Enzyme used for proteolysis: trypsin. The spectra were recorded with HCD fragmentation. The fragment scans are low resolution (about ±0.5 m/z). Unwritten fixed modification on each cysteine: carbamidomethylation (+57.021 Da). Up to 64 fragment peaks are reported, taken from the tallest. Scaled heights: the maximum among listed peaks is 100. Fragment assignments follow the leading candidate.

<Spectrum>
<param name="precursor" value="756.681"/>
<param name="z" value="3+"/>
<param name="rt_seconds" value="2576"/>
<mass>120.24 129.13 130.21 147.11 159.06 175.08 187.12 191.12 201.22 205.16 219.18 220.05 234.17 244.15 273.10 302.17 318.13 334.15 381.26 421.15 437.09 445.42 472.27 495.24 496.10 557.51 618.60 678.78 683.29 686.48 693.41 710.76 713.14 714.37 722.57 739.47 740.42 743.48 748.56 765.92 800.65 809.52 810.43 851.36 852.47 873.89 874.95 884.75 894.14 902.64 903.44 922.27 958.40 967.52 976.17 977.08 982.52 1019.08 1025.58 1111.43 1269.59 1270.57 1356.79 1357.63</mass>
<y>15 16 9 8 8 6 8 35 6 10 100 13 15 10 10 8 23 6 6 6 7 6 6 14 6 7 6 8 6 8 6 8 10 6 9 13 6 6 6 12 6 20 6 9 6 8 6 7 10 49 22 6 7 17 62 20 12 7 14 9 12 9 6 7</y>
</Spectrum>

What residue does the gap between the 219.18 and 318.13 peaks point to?
The interval measures 98.95 and matches valine (V), residue mass 99.07.

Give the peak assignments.
y1 at 147.11 | y2 at 234.17 | y3 at 381.26 | y4 at 495.24 | y7 at 851.36 | y8 at 982.52 | y9 at 1111.43 | y11 at 1269.59 | y12++ at 678.78 | y13++ at 722.57 | y14++ at 765.92 | y15++ at 809.52 | y16++ at 873.89 | y17++ at 902.64 | y18++ at 976.17 | y19++ at 1025.58 | b2 at 219.18 | b3 at 318.13 | y1-H2O at 129.13 | a2 at 191.12 | y4 13C at 496.10 | y7 13C at 852.47 | y11 13C at 1270.57

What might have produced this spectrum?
{"FAVFGESSSSGTEMNNKNFSK": "firm, 99%"}

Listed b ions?
b2 and b3.

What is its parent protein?
Tubulin polymerization promoting protein family member 2 (TPPP2, A0A8D0QLY7), residues 12 to 32.

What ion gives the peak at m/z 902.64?
The annotation at m/z 902.64 is y17++, which stands for the last 17 residues (GESSSSGTEMNNKNFSK), charge 2+.